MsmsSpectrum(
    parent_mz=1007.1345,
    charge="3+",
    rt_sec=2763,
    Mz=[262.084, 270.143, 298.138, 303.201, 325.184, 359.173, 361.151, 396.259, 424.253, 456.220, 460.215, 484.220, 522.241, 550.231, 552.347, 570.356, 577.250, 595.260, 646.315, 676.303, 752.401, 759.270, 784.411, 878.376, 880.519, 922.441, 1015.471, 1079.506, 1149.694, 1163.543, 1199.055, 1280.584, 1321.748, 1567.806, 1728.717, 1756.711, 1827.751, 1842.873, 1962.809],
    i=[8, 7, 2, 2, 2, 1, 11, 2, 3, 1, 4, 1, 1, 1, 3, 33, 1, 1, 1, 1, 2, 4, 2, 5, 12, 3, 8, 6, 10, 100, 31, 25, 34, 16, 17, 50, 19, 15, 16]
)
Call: TC(cam)VVYAPAEWC(cam)DMDGDRLPGGVPGLGVK 0.90
Modifications: carbamidomethylation on C2 and carbamidomethylation on C11 | Calculated monoisotopic mass: 3018.4038 Da | Explained intensity: 70% | Bond coverage: 13 of 27 | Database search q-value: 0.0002 | Observed mass: 3018.382 Da | Order not shown by the fragments: T1-C2, P7-A8, E9-W10, C11-D12, M13-D14, G15-D16, R17-L18, P19-V22, P23-L25, G26-K28
Annotation: {"262.084": "b2", "298.138": "internal-PAE", "303.201": "y3", "325.184": "internal-LPGG", "359.173": "internal-C(cam)VV", "361.151": "b3", "424.253": "internal-PGLGV", "460.215": "b4", "570.356": "y6", "676.303": "b6-H2O", "759.270": "internal-PAEWC(cam)D", "784.411": "y16++", "880.519": "y10", "1079.506": "y20++", "1149.694": "y12", "1163.543": "y22++", "1199.055": "y23++", "1280.584": "y24++", "1321.748": "y14", "1567.806": "y16", "1842.873": "y18"}

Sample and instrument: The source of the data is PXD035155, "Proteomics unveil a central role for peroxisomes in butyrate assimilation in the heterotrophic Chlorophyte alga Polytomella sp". Species: Polytomella sp. SAG 198.80. Enzyme used for proteolysis: trypsin. MS used: Q Exactive HF.